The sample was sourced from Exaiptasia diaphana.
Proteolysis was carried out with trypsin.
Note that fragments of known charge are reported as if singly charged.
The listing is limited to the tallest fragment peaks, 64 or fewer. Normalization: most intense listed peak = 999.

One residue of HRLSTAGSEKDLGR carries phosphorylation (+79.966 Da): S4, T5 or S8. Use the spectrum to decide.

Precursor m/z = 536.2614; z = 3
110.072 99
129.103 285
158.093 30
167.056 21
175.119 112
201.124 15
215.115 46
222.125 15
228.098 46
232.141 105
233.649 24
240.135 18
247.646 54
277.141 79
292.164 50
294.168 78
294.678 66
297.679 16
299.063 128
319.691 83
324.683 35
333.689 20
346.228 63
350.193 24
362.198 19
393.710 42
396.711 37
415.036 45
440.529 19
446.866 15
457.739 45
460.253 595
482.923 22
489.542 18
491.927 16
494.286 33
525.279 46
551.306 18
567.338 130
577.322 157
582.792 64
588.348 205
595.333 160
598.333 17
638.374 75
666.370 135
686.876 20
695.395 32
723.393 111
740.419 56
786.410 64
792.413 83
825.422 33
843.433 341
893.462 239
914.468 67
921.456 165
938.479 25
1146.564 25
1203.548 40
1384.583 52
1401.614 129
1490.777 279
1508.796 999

HRLSTAGS[Phospho]EKDLGR, with S8 as the site. The assignment to S8 agrees with b5 at 595.333, b6 at 666.370 and b7 at 723.393, while the assignment to T5 does not. The ions b5 at 595.333, b6 at 666.370 and b7 at 723.393 fit S8 and not S4.

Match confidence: almost certain
Annotation:
- 460.253: y4
- 843.433: y8-H3PO4
- 588.348: y5
- 921.456: b9-H3PO4
- 595.333: b5
- 577.322: b5-H2O
- 666.370: b6
- 567.338: a5
- 175.119: y1
- 723.393: b7
- 232.141: y2
- 110.072: Imm-H
- 792.413: b8-H3PO4
- 277.141: b2-NH3
- 294.168: b2
- 638.374: a6
- 914.468: y9-H3PO4
- 294.678: y5^2+
- 582.792: b11-H3PO4^2+
- 786.410: y7-H3PO4
- 247.646: b4^2+
- 215.115: y2-NH3
- 525.279: b10-H3PO4^2+
- 457.739: y9-H3PO4^2+
- 393.710: y7-H3PO4^2+
- 396.711: b8-H3PO4^2+
- 324.683: b6-H2O^2+
- 494.286: b4
- 695.395: a7
- 158.093: y1-NH3
- 350.193: y6-H2O^2+
- 333.689: b6^2+
- 362.198: b7^2+
- 201.124: internal LS